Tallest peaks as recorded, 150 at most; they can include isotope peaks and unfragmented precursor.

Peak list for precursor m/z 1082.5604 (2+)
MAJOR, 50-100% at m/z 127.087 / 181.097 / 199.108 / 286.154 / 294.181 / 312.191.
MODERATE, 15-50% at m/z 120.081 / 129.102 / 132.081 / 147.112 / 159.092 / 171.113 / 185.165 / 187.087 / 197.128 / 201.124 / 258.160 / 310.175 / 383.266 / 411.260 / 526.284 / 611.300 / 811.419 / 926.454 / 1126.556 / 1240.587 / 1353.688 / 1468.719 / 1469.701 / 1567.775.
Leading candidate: VWPTLVDINSLDSLTEAYK
Probability correct: 99%
Mods: none
Chemical formula: C99H154N22O32
Theoretical neutral mass: 2163.1100 Da
Error: -1.7 ppm
Matched intensity: 61%
Bonds covered: 11 of 18
Neutral mass: 2163.106 Da
Order taken from the database: V1-W2, P3-L5, S10-L11, S13-L14, T15-A17
Explained peaks: 129.10 is y1-H2O, 147.11 is y1, 159.09 is imm(W), 258.16 is a2, 286.15 is b2, 294.18 is internal-PTL-H2O, 310.18 is y2, 312.19 is internal-PTL, 411.26 is internal-PTLV, 526.28 is internal-PTLVD, 611.30 is y5, 811.42 is b7, 926.45 is y8, 1126.56 is y10, 1240.59 is y11, 1353.69 is b12, 1468.72 is y13, 1567.78 is y14

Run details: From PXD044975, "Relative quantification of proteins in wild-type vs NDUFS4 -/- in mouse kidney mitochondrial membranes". The sample under study is from Mus musculus. Sample details: material: kidney mitochondrial membranes; genotype: wild type; health: healthy; time: age 4-5 weeks. The protease used was trypsin. The measurements used Q Exactive HF as the mass spectrometer and HCD for fragmentation.